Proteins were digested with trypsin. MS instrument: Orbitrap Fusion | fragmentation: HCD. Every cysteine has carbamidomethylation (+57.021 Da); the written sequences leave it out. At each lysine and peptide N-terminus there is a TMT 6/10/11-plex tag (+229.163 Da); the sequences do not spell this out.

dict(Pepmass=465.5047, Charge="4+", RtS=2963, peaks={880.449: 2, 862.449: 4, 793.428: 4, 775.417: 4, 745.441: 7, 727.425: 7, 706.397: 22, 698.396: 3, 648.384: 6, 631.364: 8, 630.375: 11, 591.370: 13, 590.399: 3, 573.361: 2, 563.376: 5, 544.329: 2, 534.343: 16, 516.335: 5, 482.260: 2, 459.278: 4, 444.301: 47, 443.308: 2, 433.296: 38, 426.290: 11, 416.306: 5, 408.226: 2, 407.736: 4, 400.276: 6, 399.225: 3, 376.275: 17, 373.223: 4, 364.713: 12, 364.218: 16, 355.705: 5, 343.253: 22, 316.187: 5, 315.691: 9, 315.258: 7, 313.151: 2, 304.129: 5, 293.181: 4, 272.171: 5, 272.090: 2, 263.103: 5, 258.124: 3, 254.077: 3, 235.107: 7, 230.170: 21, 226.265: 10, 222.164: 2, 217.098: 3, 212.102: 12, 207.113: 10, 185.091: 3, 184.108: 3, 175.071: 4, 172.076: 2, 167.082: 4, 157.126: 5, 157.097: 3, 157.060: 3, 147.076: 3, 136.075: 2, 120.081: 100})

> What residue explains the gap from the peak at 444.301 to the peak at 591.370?
Measured gap 147.069 versus residue mass 147.068: a match to phenylalanine (F).

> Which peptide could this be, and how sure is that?
LTFDSSFSPNTGK (99%)

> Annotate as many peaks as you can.
120.081 (immonium F), 147.076 (SS-CO internal), 157.060 (SS-H2O internal), 157.097 (SP-CO internal), 167.082 (SP-H2O internal), 175.071 (SS internal), 184.108 (PN-CO internal), 185.091 (SP internal), 207.113 (SF-CO internal), 212.102 (PN internal), 217.098 (SF-H2O internal), 230.170 (tag ion), 235.107 (SF internal), 263.103 (FD internal), 313.151 (PNT internal), 315.258 (a1), 315.691 (y4-H2O++), 316.187 (y4-NH3++), 343.253 (b1), 364.218 (y5-H2O++), 364.713 (y5-NH3++), 373.223 (y5++), 376.275 (y1), 407.736 (y6-H2O++), 408.226 (y6-NH3++), 416.306 (a2), 426.290 (b2-H2O), 433.296 (y2), 444.301 (b2), 516.335 (y3-H2O), 534.343 (y3), 563.376 (a3), 573.361 (b3-H2O), 591.370 (b3), 630.375 (y4-H2O), 631.364 (y4-NH3), 648.384 (y4), 706.397 (b4), 727.425 (y5-H2O), 745.441 (y5), 775.417 (b5-H2O), 793.428 (b5), 862.449 (b6-H2O)

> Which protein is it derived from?
Non-selective voltage-gated ion channel VDAC1 (VDAC1, P21796), residues 97 to 109.

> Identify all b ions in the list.
b1, b2, b3, b4 and b5.

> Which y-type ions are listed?
y1, y2, y3, y4 and y5.

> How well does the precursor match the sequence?
Referenced to the computed m/z of 465.5042, the error is +1.0 ppm.